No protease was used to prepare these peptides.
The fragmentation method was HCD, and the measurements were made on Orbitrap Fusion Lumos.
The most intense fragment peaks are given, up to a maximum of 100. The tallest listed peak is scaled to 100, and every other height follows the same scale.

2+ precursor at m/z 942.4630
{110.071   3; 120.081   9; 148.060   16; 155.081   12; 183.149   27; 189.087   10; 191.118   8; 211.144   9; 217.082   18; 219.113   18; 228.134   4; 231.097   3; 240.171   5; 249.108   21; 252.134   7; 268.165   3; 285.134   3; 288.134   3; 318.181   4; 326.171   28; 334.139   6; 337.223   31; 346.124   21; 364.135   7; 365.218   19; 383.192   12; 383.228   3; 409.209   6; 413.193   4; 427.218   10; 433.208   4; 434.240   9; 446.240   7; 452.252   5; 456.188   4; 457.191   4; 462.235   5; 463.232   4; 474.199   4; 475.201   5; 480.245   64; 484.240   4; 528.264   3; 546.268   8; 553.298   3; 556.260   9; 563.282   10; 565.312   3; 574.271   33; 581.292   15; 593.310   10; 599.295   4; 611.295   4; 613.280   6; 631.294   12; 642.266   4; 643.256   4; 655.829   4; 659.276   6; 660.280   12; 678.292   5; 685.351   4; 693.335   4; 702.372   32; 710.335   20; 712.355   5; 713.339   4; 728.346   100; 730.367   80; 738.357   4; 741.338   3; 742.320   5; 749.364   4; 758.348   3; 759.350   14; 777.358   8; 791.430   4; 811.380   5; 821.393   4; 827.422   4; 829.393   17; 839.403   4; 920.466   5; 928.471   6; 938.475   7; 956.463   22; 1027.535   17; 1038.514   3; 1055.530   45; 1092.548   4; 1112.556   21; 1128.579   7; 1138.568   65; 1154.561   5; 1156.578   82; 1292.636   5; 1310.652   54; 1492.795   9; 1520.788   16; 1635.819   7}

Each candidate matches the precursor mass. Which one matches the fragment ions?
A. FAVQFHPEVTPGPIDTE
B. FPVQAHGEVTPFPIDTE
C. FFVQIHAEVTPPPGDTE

A, which is FAVQFHPEVTPGPIDTE. b and y ions that find a matching peak: 22 for A, 8 for B and 5 for C.

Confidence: secure
Fragment annotation: 148.060 is y1 | 249.108 is y2 | 364.135 is y3 | 574.271 is y5 | 631.294 is y6 | 728.346 is y7 | 829.393 is y8 | 1154.561 is y11 | 219.113 is b2 | 318.181 is b3 | 446.240 is b4 | 593.310 is b5 | 730.367 is b6 | 827.422 is b7 | 956.463 is b8 | 1055.530 is b9 | 528.264 is b9^2 | 1156.578 is b10 | 1310.652 is b12 | 655.829 is b12^2 | 1520.788 is b14 | 1635.819 is b15 | 231.097 is y2-H2O | 346.124 is y3-H2O | 556.260 is y5-H2O | 613.280 is y6-H2O | 710.335 is y7-H2O | 811.380 is y8-H2O | 712.355 is b6-H2O | 713.339 is b6-NH3 | 1138.568 is b10-H2O | 1292.636 is b12-H2O | 191.118 is a2 | 565.312 is a5 | 702.372 is a6 | 928.471 is a8 | 1027.535 is a9 | 1128.579 is a10 | 1492.795 is a14 | 155.081 is internal PG | 183.149 is internal PI-CO | 189.087 is internal DT-CO | 211.144 is internal PI | 217.082 is internal DT | 228.134 is internal VQ | 252.134 is internal PGP | 268.165 is internal GPI | 285.134 is internal FH | 326.171 is internal PEV | 365.218 is internal PGPI | 383.192 is internal GPID | 413.193 is internal QFH | 427.218 is internal PEVT | 463.232 is internal HPEV | 480.245 is internal PGPID | 581.292 is internal PEVTPG | 110.071 is imm(H) | 120.081 is imm(F)